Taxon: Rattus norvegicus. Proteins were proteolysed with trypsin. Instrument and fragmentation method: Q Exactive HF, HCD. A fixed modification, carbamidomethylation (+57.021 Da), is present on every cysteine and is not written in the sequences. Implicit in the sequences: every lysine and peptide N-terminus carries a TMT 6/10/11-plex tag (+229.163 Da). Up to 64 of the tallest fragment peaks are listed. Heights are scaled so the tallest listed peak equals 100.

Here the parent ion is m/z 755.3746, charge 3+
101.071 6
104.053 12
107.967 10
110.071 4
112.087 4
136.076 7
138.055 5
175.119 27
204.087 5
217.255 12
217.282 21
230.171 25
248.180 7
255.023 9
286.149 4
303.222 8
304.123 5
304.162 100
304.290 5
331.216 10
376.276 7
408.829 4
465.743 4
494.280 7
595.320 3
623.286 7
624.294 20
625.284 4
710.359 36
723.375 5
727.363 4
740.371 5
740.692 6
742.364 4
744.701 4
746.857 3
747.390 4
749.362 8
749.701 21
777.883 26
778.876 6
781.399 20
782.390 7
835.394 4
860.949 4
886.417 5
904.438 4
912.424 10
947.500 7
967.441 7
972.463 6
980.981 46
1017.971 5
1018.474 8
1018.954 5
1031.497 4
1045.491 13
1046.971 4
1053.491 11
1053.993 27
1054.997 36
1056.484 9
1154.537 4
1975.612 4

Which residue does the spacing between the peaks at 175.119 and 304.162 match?
A gap of 129.043 fits glutamate (E), residue mass 129.043.

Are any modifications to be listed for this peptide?
No modification to report.

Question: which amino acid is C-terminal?
Arginine, symbol R.

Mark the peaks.
175.119 is y_1 +R | 304.162 is y_2 +E | 947.500 is y_6 | 742.364 is y_10^2 | 777.883 is y_11^2 +A | 835.394 is y_12^2 +D | 967.441 is y_14^2 +YT | 331.216 is b_1 +T | 494.280 is b_2 +Y | 595.320 is b_3 +T | 710.359 is b_4 +D | 781.399 is b_5 +A | 912.424 is b_6 +M | 1154.537 is b_8 +QN | 980.981 is b_13^2 | 1045.491 is b_14^2 +E | 286.149 is y_2-H2O | 465.743 is y_6-NH3^2 | 972.463 is b_13-NH3^2 | 303.222 is a_1 | 749.362 is precursor-H2O^3 | 749.701 is precursor-NH3^3 | 101.071 is immonium Q | 104.053 is immonium M | 112.087 is immonium R-NH3 | 136.076 is immonium Y | 230.171 is intact tag

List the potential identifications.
{"TYTDAMQNYNGKDER": "very strong, 99%"}

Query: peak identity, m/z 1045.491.
m/z 1045.491 is due to b_14^2, that is, the first 14 residues (TYTDAMQNYNGKDE), charge 2+.

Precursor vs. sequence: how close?
Calculation gives m/z 755.3721, hence an error of +3.3 ppm.

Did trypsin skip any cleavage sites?
The count is 1, after K12.

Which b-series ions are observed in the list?
b1, b2, b3, b4, b5, b6, b8, b13 and b14.